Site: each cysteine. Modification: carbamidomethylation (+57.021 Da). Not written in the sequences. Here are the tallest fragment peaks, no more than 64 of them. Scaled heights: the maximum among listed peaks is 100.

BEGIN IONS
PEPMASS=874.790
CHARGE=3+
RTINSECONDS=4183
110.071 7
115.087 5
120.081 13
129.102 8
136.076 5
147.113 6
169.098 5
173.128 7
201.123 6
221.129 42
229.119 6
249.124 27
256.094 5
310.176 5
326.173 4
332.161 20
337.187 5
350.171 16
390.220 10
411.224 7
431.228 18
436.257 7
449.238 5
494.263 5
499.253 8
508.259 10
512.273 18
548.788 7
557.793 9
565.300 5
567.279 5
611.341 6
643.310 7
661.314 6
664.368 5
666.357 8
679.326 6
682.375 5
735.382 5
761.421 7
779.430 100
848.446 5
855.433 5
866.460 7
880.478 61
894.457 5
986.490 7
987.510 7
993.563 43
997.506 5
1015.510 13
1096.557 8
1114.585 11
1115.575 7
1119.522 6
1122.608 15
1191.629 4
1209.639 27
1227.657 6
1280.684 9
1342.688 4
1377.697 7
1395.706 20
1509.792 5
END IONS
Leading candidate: TFTVT(-h2o)EKPEVIDASELTPAVTTYK
ID confidence: 45%
Close rivals: TFTVTE(-h2o)KPEVIDASELTPAVTTYK [25%]; TFTVTEKPE(-h2o)VIDASELTPAVTTYK [15%]
Protein's organism: Streptococcus sp. | Measured neutral mass: 2621.348 Da
Peak identities under the best match: 147.113 y1 | 310.176 y2 | 411.224 y3 | 512.273 y4 | 611.341 y5 | 682.375 y6 | 779.430 y7 | 390.220 y7^2 | 880.478 y8 | 993.563 y9 | 1122.608 y10 | 1209.639 y11 | 1280.684 y12 | 1395.706 y13 | 249.124 b2 | 350.171 b3 | 449.238 b4 | 661.314 b6 | 1015.510 b9 | 508.259 b9^2 | 1114.585 b10 | 557.793 b10^2 | 1227.657 b11 | 1342.688 b12 | 129.102 y1-18 | 494.263 y4-18 | 664.368 y6-18 | 761.421 y7-18 | 1191.629 y11-18 | 1377.697 y13-18 | 332.161 b3-18 | 431.228 b4-18 | 643.310 b6-18 | 997.506 b9-18 | 499.253 b9-18^2 | 548.788 b10-18^2 | 221.129 a2 | 987.510 a9 | 169.098 internal PA | 173.128 internal TV-28 | 201.123 internal TV | 229.119 internal EV | 326.173 internal PEV | 120.081 imm(F) | 136.076 imm(Y)

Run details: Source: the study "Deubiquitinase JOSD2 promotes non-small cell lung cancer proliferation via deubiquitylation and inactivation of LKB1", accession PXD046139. Origin (species): Homo sapiens. Experimental condition: material: cell lysate affinity pull-down. Digestion enzyme: trypsin. Acquisition: HCD on Q Exactive Plus.